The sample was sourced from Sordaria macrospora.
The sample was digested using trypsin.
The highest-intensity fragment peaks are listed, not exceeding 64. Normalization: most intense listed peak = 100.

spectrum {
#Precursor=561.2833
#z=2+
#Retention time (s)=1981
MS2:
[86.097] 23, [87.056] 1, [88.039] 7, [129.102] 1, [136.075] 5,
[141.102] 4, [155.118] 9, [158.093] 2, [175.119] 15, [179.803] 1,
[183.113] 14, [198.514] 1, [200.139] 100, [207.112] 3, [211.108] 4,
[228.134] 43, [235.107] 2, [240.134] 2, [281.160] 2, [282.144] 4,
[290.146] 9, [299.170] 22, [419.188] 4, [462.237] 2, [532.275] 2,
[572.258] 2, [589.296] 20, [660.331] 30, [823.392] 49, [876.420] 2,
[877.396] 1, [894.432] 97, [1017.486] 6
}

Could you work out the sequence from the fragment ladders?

For the precursor at m/z 561.2833 in charge state 2+, the neutral mass is 1120.552 Da.

Series: y; read from: C-terminus; start: water plus a proton (19.018):
y1 175.119: +156.101 = R
y2 290.146: +115.027 = D
y3 419.188: +129.042 = E
y4 532.275: +113.087 = L/I
y5 589.296: +57.021 = G
y6 660.331: +71.035 = A
y7 823.392: +163.061 = Y
y8 894.432: +71.040 = A
What is left from the last y ion to MH+: 227.13 = a mass that would fit A + R, or L/I + N, or Q + V

b-ion series, N-terminus onward, starting at 1.007 (a proton):
b2 228.134: +227.127 = a mass that would fit A + R, or L/I + N, or Q + V
b3 299.170: +71.036 = A
b4 462.237: +163.067 = Y

From these steps alone: <gap 227.127>AYAGLEDR. Read L as L or I.

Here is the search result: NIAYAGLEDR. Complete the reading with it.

227.127 = NI (calculated 227.127)
Total: 1120.551 Da calculated, 1120.552 Da from the precursor.

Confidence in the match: confident
Interpreted peaks: y1 at 175.119, y2 at 290.146, y3 at 419.188, y4 at 532.275, y5 at 589.296, y6 at 660.331, y7 at 823.392, y8 at 894.432, b2 at 228.134, b3 at 299.170, b4 at 462.237, y1-NH3 at 158.093, y8-H2O at 876.420, y8-NH3 at 877.396, b2-NH3 at 211.108, b3-H2O at 281.160, b3-NH3 at 282.144, a1 at 87.056, a2 at 200.139, int(AY-CO) at 207.112, int(AY) at 235.107, Imm-L/I at 86.097, Imm-D at 88.039, Imm-Y at 136.075